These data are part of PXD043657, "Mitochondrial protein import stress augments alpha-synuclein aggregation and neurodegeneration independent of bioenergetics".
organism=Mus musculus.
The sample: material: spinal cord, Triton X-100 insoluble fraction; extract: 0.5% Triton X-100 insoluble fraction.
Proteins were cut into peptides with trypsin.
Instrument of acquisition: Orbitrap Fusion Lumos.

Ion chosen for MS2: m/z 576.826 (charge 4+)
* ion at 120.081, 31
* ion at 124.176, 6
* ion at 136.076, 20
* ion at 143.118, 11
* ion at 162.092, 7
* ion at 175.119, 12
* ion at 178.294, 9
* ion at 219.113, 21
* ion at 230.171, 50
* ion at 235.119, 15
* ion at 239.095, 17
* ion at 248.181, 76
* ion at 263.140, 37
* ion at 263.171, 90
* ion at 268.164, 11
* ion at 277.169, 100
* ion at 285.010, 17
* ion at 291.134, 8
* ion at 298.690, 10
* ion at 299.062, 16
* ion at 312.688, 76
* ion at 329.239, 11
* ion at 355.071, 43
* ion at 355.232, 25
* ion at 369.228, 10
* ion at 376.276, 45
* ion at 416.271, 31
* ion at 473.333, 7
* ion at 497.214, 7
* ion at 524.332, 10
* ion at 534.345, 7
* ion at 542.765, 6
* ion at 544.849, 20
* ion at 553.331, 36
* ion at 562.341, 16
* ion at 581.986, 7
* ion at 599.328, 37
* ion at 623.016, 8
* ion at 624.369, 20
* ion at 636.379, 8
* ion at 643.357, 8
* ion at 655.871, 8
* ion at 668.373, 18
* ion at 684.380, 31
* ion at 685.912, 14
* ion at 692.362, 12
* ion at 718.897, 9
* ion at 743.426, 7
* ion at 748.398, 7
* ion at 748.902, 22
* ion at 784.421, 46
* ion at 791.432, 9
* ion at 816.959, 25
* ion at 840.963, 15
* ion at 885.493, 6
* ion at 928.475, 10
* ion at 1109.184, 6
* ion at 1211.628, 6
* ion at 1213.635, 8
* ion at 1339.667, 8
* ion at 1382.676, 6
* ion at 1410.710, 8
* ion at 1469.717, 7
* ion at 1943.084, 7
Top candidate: [TMT6plex]-VSHALAEGLGVIAC[Carbamidomethyl]IGEK[TMT6plex] and a sodium ion in place of a proton (+21.982 Da), position not fixed by the fragments
Probability correct: 0.90
Source protein: Triosephosphate isomerase (Tpi1, P17751)
Location: 114-131
Measured neutral mass: 2303.275 Da
Interpreted peaks:
* ion at 120.081, 31 (unknown)
* ion at 124.176, 6 (unknown)
* ion at 136.076, 20 (unknown)
* ion at 143.118, 11 (unknown)
* ion at 162.092, 7 (unknown)
* ion at 175.119, 12 (unknown)
* ion at 178.294, 9 (unknown)
* ion at 219.113, 21 (unknown)
* ion at 230.171, 50 (whole tag)
* ion at 235.119, 15 (unknown)
* ion at 239.095, 17 (unknown)
* ion at 248.181, 76 (unknown)
* ion at 263.140, 37 (unknown)
* ion at 263.171, 90 (unknown)
* ion at 268.164, 11 (b3-H2O^2)
* ion at 277.169, 100 (b3^2)
* ion at 285.010, 17 (unknown)
* ion at 291.134, 8 (unknown)
* ion at 298.690, 10 (unknown)
* ion at 299.062, 16 (unknown)
* ion at 312.688, 76 (b4^2)
* ion at 329.239, 11 (b1)
* ion at 355.071, 43 (unknown)
* ion at 355.232, 25 (unknown)
* ion at 369.228, 10 (b5^2)
* ion at 376.276, 45 (y1)
* ion at 416.271, 31 (b2)
* ion at 473.333, 7 (unknown)
* ion at 497.214, 7 (unknown)
* ion at 524.332, 10 (unknown)
* ion at 534.345, 7 (unknown)
* ion at 542.765, 6 (unknown)
* ion at 544.849, 20 (unknown)
* ion at 553.331, 36 (b3)
* ion at 562.341, 16 (unknown)
* ion at 581.986, 7 (unknown)
* ion at 599.328, 37 (y9^2)
* ion at 623.016, 8 (unknown)
* ion at 624.369, 20 (b4)
* ion at 636.379, 8 (unknown)
* ion at 643.357, 8 (unknown)
* ion at 655.871, 8 (y10^2)
* ion at 668.373, 18 (unknown)
* ion at 684.380, 31 (y11^2)
* ion at 685.912, 14 (unknown)
* ion at 692.362, 12 (unknown)
* ion at 718.897, 9 (unknown)
* ion at 743.426, 7 (unknown)
* ion at 748.398, 7 (unknown)
* ion at 748.902, 22 (y12^2)
* ion at 784.421, 46 (y13^2)
* ion at 791.432, 9 (unknown)
* ion at 816.959, 25 (unknown)
* ion at 840.963, 15 (y14^2)
* ion at 885.493, 6 (unknown)
* ion at 928.475, 10 (y6)
* ion at 1109.184, 6 (unknown)
* ion at 1211.628, 6 (unknown)
* ion at 1213.635, 8 (unknown)
* ion at 1339.667, 8 (unknown)
* ion at 1382.676, 6 (unknown)
* ion at 1410.710, 8 (unknown)
* ion at 1469.717, 7 (unknown)
* ion at 1943.084, 7 (unknown)